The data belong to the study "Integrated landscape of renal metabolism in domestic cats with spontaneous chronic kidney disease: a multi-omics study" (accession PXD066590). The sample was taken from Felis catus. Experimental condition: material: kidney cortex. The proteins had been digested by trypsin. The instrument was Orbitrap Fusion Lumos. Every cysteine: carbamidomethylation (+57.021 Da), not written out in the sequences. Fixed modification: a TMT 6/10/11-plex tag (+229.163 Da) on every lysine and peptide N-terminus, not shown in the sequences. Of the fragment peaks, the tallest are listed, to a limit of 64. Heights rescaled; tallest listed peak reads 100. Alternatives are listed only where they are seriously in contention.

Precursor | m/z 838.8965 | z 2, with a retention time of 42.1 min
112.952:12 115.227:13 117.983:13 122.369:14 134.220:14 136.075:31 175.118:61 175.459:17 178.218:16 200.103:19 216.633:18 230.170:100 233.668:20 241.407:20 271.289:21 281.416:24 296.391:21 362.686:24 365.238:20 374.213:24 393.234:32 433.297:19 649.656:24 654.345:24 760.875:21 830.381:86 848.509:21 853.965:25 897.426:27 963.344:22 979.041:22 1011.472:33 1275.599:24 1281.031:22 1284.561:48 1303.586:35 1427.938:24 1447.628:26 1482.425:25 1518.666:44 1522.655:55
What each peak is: 175.12 -> y1, 374.21 -> y3, 1284.56 -> y10, 393.23 -> b1, 654.35 -> b3, 897.43 -> b5, 1011.47 -> b6, 1303.59 -> b8, 365.24 -> a1, 830.38 -> parent-NH3++, 136.08 -> imm. Y, 230.17 -> intact tag
Best candidate: YFNNENYEAQR
Probability correct: 0.99
PTMs: only the fixed ones | Formula: C71[13C]4H106N19[15N]O24 | Intensity explained: 45% | Bonds covered: 6 of 10 | Species: Felis catus | Order taken from the database: F2-N3, N4-E5, Y7-E8, A9-Q10